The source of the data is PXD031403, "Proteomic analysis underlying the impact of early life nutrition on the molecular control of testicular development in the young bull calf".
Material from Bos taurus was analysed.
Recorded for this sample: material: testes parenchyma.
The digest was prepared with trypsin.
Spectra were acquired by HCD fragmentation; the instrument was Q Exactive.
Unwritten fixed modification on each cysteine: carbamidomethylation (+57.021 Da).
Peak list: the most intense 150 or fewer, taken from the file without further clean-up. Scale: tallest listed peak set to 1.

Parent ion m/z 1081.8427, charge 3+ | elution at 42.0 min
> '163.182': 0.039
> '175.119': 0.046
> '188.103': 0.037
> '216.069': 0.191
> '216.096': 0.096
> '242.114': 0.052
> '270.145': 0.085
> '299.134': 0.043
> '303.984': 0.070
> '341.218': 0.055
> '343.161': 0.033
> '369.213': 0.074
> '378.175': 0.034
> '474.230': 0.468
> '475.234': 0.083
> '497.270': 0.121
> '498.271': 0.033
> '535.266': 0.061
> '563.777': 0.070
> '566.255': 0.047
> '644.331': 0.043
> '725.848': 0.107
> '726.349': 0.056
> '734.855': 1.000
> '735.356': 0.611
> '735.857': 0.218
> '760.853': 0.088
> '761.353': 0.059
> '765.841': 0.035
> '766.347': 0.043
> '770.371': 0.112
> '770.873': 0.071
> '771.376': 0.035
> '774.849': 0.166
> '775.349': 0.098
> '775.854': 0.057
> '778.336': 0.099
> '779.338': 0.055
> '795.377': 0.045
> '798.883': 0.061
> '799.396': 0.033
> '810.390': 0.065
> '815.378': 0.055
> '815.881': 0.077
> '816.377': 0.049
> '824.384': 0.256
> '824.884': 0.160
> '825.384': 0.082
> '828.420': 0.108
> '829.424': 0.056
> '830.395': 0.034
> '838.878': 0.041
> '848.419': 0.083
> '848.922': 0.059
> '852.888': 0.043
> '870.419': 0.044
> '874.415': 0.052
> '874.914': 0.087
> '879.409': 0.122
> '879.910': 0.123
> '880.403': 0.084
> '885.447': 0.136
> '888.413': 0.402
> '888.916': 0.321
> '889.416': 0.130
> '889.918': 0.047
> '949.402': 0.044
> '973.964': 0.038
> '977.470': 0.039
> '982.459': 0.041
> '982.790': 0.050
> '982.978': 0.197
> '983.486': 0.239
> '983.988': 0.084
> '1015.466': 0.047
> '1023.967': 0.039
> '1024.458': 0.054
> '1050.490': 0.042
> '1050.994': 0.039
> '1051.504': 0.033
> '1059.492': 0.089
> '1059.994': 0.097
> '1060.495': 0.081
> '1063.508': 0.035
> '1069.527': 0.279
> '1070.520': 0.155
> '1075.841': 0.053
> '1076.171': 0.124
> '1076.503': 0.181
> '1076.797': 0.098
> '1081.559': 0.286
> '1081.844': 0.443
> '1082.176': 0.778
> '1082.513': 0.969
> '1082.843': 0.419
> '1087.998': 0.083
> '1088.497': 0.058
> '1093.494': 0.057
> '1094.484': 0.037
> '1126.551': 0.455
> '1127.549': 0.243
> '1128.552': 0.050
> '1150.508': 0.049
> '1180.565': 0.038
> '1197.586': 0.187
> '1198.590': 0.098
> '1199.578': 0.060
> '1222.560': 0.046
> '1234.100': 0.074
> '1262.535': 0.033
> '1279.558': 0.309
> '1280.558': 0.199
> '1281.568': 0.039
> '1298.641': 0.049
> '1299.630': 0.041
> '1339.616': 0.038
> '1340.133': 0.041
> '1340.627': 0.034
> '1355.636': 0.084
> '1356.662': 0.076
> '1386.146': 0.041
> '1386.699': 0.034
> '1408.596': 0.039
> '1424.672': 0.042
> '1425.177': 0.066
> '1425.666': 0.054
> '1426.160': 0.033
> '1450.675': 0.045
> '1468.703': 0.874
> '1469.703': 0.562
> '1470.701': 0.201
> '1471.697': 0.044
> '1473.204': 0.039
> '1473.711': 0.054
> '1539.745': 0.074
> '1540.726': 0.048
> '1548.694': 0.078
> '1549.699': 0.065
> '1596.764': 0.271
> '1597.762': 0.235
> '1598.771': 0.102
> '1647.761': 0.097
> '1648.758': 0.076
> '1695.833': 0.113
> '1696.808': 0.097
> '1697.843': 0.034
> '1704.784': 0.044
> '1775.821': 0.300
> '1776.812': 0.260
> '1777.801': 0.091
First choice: GPSGPP[Oxidation]GP[Oxidation]DGNKGEP[Oxidation]GVVGAP[Oxidation]GTAGPSGPSGLP[Oxidation]GER
Confidence: likely, 65%
Observed mass: 3242.506 Da
Marked peaks: y16++ (734.855), precursor+++ 13C2 (1082.513), y16 (1468.703), precursor+++ 13C (1082.176), y16++ 13C (735.356), y16 13C (1469.703), y4 (474.230), y12 (1126.551), precursor+++ (1081.844), precursor+++ 13C3 (1082.843), b20++ (888.413), b20++ 13C (888.916), b14 (1279.558), b20 (1775.821), y11 (1069.527), y18 (1596.764), b20 13C (1776.812), b18++ (824.384), y12 13C (1127.549), y22++ 13C (983.486), y18 13C (1597.762), y16++ 13C2 (735.857), y16 13C2 (1470.701), b14 13C (1280.558), y22++ (982.978), y13 (1197.586), precursor-NH3+++ 13C (1076.503), b17++ (774.849), b18++ 13C (824.884), y9 (885.447), b20++ 13C2 (889.416), precursor-NH3+++ (1076.171), b20-H2O++ 13C (879.910), b20-H2O++ (879.409), int. P[Oxidation]GVVGA (497.270), y19 (1695.833), y17++ (770.371), y8 (828.420), y16-H2O++ (725.848), y18 13C2 (1598.771), b17++ 13C (775.349), y13 13C (1198.590), b18 (1647.761), b24++ 13C (1059.994), b20 13C2 (1777.801), b24++ (1059.492), int. P[Oxidation]GV (270.145), y22++ 13C2 (983.988), y4 13C (475.234), y19++ (848.419), b25++ (1087.998), b18++ 13C2 (825.384), b24++ 13C2 (1060.495), b17 (1548.694), b18-H2O++ 13C (815.881), b18 13C (1648.758), y17 (1539.745), int. P[Oxidation]GVV (369.213), y17++ 13C (770.873), y12++ (563.777), y31++ 13C (1425.177), b17 13C (1549.699), y11++ (535.266), y18++ (798.883), y19++ 13C (848.922), b25++ 13C (1088.497), b17++ 13C2 (775.854), b12 (1093.494), y16-H2O++ 13C (726.349), y8 13C (829.424), b18-H2O++ (815.378), y32++ 13C (1473.711), precursor-H2O+++ (1075.841), b3 (242.114), y12 13C2 (1128.552), b18-H2O++ 13C2 (816.377), b13 (1150.508), y14 (1298.641), b20++ 13C3 (889.918), b23-NH3++ (1015.466), b7 (566.255), y1 (175.119), y16-H2O (1450.675), y16 13C3 (1471.697), b19 (1704.784), b17-H2O++ 13C (766.347), b19++ (852.888), y6 (644.331), b4 (299.134), y31++ (1424.672), b24-H2O++ (1050.490), y32++ (1473.204), b23++ (1023.967), b24-H2O++ 13C (1050.994), b14 13C2 (1281.568), y13-NH3 (1180.565), y17++ 13C2 (771.376), b17-H2O++ (765.841), b5-H2O (378.175), b24-H2O++ 13C2 (1051.504), int. AP[Oxidation]GT (343.161), b14-NH3 (1262.535), int. P[Oxidation]GVVGA 13C (498.271)